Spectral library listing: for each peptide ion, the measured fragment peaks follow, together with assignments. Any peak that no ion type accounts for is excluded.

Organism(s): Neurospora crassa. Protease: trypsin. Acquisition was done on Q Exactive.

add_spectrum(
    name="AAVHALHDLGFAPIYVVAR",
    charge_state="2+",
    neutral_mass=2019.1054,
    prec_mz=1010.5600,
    ions=[(110.072, 9423, "imm. H"), (120.081, 992, "imm. F"), (136.076, 2700, "imm. Y"), (175.119, 2778, "y1"), (209.104, 3091, "internal-HA"), (249.160, 1560, "internal-IY-28"), (277.155, 1267, "internal-IY"), (308.172, 1543, "internal-AVH"), (322.188, 1210, "internal-HAL"), (345.224, 945, "y3"), (351.214, 2369, "a4"), (379.210, 5732, "b4"), (422.253, 3618, "a5"), (437.216, 1041, "internal-ALHD"), (450.247, 9999, "b5"), (535.336, 1654, "a6"), (563.331, 3913, "b6"), (700.384, 968, "b7"), (815.418, 2059, "b8"), (817.495, 3252, "y7"), (888.536, 1731, "y8"), (1035.604, 1296, "y9"), (1092.620, 4563, "y10"), (1205.704, 5956, "y11"), (1320.732, 4489, "y12"), (1457.788, 5444, "y13"), (1641.900, 1028, "y15")]
)
Assignment confidence: 99%

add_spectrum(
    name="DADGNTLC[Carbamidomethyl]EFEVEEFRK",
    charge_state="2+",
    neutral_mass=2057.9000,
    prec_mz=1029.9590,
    ions=[(129.102, 1518, "y1-18"), (159.077, 4423, "a2"), (172.072, 1882, "internal-GN"), (187.072, 5371, "b2"), (216.098, 1907, "internal-NT"), (255.109, 2016, "internal-GNT-18"), (273.119, 2854, "internal-GNT"), (287.099, 1949, "internal-DGN"), (290.081, 2220, "internal-C[Carbamidomethyl]E"), (302.098, 3010, "b3"), (303.214, 2123, "y2"), (388.148, 2312, "internal-DGNT"), (437.148, 1542, "internal-C[Carbamidomethyl]EF"), (450.283, 5414, "y3"), (556.200, 4301, "b6-18"), (557.186, 2467, "b6-17"), (574.212, 2907, "b6"), (579.325, 5029, "y4"), (670.267, 1717, "b7-17"), (708.368, 7768, "y5"), (807.437, 7255, "y6"), (936.481, 5605, "y7"), (1083.550, 6303, "y8"), (1212.595, 5825, "y9"), (1372.622, 9999, "y10"), (1485.701, 4235, "y11")]
)
Assignment confidence: 99%

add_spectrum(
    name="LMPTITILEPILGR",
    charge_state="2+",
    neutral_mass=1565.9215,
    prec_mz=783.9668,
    ions=[(171.113, 3056, "internal-LG"), (175.119, 1333, "y1"), (181.098, 6401, "internal-PT-18"), (183.149, 1014, "internal-PI-28"), (187.145, 1434, "internal-TI-28"), (197.129, 630, "internal-TI-18"), (199.108, 5356, "internal-PT"), (211.145, 1048, "internal-PI"), (215.139, 1549, "internal-TI"), (217.137, 3061, "a2"), (232.140, 672, "y2"), (245.132, 1022, "b2"), (284.197, 735, "internal-ILG"), (294.182, 4436, "internal-PTI-18"), (312.192, 1880, "internal-PTI"), (324.228, 535, "internal-PIL"), (345.225, 629, "y3"), (413.240, 2087, "internal-PTIT"), (538.338, 1069, "y5-17"), (555.362, 9896, "y5"), (666.394, 845, "y6-18"), (684.405, 4389, "y6"), (797.489, 9960, "y7"), (910.574, 4685, "y8"), (1011.621, 9999, "y9"), (1124.706, 2995, "y10"), (1225.751, 1250, "y11"), (1322.803, 1977, "y12")]
)
Assignment confidence: 99%

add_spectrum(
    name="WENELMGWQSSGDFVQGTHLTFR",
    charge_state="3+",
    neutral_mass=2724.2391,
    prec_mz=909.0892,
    ions=[(101.072, 1472, "imm. Q"), (120.081, 4187, "imm. F"), (159.092, 9999, "imm. W"), (175.119, 2722, "y1"), (216.099, 3069, "internal-QS"), (226.083, 1349, "internal-EN-18"), (244.093, 2254, "internal-EN"), (288.135, 1276, "a2"), (316.129, 2529, "b2"), (322.188, 1009, "y2"), (357.177, 2435, "internal-NEL"), (423.236, 2274, "y3"), (430.171, 1106, "b3"), (536.321, 2141, "y4"), (559.216, 995, "b4"), (673.382, 2256, "y5"), (831.447, 4094, "y7"), (942.486, 1129, "y8-17"), (959.507, 4475, "y8"), (1058.575, 1692, "y9"), (1205.645, 1492, "y10"), (1551.764, 1315, "y14")]
)
Assignment confidence: 99%